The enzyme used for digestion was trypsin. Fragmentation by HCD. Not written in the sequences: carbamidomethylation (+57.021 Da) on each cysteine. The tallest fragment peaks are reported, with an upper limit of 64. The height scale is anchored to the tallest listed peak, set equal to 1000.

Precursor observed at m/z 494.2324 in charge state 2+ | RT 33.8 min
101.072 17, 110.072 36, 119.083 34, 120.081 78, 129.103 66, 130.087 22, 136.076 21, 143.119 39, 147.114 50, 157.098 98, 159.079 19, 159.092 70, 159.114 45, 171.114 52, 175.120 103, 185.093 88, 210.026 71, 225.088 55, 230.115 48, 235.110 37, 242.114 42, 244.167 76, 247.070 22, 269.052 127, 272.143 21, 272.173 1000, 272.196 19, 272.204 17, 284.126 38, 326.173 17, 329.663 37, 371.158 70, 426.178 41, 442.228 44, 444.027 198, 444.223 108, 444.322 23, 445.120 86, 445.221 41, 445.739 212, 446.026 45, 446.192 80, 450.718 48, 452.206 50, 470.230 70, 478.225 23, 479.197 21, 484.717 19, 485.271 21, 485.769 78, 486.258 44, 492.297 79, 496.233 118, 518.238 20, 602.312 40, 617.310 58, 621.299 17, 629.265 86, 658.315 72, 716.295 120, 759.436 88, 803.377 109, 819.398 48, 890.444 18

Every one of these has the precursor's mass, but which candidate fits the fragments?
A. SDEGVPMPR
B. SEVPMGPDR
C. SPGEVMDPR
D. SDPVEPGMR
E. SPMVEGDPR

Which one? C, SPGEVMDPR.

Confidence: 0.99
Matched peaks: y2 (272.17) | b7 (716.30) | y7 (803.38) | y1 (175.12) | a2 (157.10) | b2 (185.09) | int. PGEVMD (629.27) | b4 (371.16) | b5 (470.23) | y5 (617.31) | y8²⁺ (450.72) | a5 (442.23) | b3 (242.11) | int. PGE (284.13) | y4 (518.24)